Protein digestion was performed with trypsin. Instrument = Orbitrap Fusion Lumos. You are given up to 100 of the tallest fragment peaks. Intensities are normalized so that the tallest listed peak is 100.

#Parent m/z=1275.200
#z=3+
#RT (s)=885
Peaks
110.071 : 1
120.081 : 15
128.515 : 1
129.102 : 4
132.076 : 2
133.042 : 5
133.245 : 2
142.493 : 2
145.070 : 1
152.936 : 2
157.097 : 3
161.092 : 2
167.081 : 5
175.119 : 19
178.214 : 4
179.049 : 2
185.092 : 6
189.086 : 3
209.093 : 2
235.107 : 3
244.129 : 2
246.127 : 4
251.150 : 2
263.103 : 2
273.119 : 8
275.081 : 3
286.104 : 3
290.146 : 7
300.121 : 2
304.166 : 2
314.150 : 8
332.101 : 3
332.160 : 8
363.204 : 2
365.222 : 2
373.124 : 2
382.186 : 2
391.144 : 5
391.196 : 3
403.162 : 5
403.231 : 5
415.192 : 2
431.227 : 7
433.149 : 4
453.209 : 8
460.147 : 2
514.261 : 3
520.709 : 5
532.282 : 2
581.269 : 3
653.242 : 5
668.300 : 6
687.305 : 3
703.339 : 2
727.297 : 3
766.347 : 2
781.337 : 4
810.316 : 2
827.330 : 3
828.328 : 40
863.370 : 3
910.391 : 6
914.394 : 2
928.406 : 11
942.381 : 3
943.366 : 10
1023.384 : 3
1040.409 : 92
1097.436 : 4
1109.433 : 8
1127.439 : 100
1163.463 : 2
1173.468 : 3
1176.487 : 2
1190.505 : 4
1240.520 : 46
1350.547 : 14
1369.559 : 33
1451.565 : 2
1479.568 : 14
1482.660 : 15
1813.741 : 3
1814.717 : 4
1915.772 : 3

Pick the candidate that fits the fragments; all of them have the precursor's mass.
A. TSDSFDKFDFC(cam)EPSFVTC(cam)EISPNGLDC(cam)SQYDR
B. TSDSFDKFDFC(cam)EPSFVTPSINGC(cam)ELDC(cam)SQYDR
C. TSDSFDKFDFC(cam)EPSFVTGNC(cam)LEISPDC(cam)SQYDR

Answer C: TSDSFDKFDFC(cam)EPSFVTGNC(cam)LEISPDC(cam)SQYDR. Matches (b and y ions) = 16 for A, 16 for B and 22 for C.

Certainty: 0.99
Peak identities: 120.081: imm. F, 133.042: imm. C(cam), 157.097: int PS-CO, 161.092: a(2), 167.081: int PS-H2O, 175.119: y(1), 185.092: int PS, 189.086: b(2), 235.107: int SF, 244.129: int DK, 263.103: int FD, 273.119: y(2)-NH3, 275.081: int NC(cam), 286.104: b(3)-H2O, 290.146: y(2), 300.121: int SPD, 314.150: int PSF-H2O, 332.101: int GNC(cam), 332.160: int PSF, 391.144: b(4), 391.196: int FDK, 403.162: int C(cam)LE, 431.227: int PSFV, 433.149: int TGNC(cam), 453.209: y(3), 460.147: int SPDC(cam), 520.709: y(8)²⁺, 581.269: y(4), 653.242: b(6), 668.300: y(5), 781.337: b(7), 810.316: y(6)-H2O, 828.328: y(6), 910.391: b(8)-H2O, 928.406: b(8), 943.366: y(7), 1023.384: y(8)-NH3, 1040.409: y(8), 1109.433: y(9)-H2O, 1127.439: y(9), 1173.468: b(10)-NH3, 1190.505: b(10), 1240.520: y(10), 1350.547: b(11), 1369.559: y(11), 1479.568: b(12), 1482.660: y(12), 1813.741: y(15)